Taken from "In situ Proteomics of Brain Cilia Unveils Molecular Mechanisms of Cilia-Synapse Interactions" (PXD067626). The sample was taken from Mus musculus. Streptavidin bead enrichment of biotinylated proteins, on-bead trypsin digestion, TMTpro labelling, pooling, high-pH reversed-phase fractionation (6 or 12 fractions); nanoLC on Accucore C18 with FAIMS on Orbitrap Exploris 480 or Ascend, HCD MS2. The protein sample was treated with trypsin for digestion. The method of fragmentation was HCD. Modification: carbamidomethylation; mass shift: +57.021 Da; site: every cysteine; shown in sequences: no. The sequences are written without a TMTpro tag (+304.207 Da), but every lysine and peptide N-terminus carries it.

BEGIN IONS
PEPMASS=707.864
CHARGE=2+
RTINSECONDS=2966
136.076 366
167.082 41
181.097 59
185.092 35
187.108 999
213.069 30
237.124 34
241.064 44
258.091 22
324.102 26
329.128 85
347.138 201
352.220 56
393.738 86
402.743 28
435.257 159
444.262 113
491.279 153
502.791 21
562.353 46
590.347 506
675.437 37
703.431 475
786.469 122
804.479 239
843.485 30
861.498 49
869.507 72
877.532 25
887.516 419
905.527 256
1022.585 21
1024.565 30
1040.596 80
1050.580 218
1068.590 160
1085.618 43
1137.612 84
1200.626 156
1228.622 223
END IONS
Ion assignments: 187.108 (y2), 590.347 (b3), 703.431 (b4), 887.516 (b6-H2O), 136.076 (imm Y), 905.527 (b6), 804.479 (b5), 1228.622 (b8), 1050.580 (b7-H2O), 347.138 (y3), 1068.590 (b7), 1200.626 (a8), 491.279 (b2), 786.469 (b5-H2O), 329.128 (y3-H2O), 1040.596 (a7), 562.353 (a3), 675.437 (a4), 324.102 (internal YC), 877.532 (a6), 258.091 (internal CP)
Best candidate: GEVITTYCPA (high, 99%)
Modified residues: only the fixed ones
Monoisotopic mass: 1413.7135 Da
Matched intensity: 82%
Source protein: Alpha-aminoadipic semialdehyde dehydrogenase (Aldh7a1, Q9DBF1)
Protein positions: 63-72
Protein's organism: Mus musculus
Cleavage: one end was not made by the enzyme
Stretches of unproven order: G1-E2, P9-A10